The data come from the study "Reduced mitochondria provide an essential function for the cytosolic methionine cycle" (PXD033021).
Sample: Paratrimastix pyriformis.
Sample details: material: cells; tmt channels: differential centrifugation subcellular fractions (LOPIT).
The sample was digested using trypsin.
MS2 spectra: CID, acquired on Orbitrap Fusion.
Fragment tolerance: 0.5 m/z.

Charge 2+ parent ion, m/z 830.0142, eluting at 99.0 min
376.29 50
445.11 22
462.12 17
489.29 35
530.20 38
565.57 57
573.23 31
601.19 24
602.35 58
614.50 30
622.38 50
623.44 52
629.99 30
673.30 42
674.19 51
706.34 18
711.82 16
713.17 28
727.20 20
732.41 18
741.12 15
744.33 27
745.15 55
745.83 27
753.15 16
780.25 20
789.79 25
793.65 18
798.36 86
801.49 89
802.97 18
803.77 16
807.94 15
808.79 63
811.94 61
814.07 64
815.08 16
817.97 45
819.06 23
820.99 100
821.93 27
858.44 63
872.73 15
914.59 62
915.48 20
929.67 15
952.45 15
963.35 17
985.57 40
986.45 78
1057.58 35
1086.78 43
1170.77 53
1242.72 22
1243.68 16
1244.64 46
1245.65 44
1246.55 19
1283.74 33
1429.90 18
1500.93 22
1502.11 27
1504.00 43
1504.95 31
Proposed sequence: (+229.16)-SQQTALGAALLK(+229.16)
Reliability: near certain, 99%
Modified residues: a TMT 6/10/11-plex tag on the N-terminus and a TMT 6/10/11-plex tag on K12
Elemental formula: C68[13C]8H133N17[15N]2O21
Share of listed intensity explained: 43%
Cleavages seen: 10 of 11
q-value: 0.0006
Source protein: BAR domain (PAPYR_4423, A0ABQ8UKC2)
Residues: 87-98
Observed mass: 1658.014 Da
Order not shown by the fragments: S1-Q2
Peak labels:
820.99	parent-18^2
801.49	y_6
986.45	b_8
858.44	b_6
914.59	y_7
602.35	y_3
745.15	b_5
1170.77	b_10
674.19	b_4
376.29	y_1
1086.78	y_9
673.30	y_4
985.57	y_8
489.29	y_2
1057.58	b_9
1283.74	b_11
573.23	b_3
744.33	y_5
445.11	b_2
727.20	b_5-18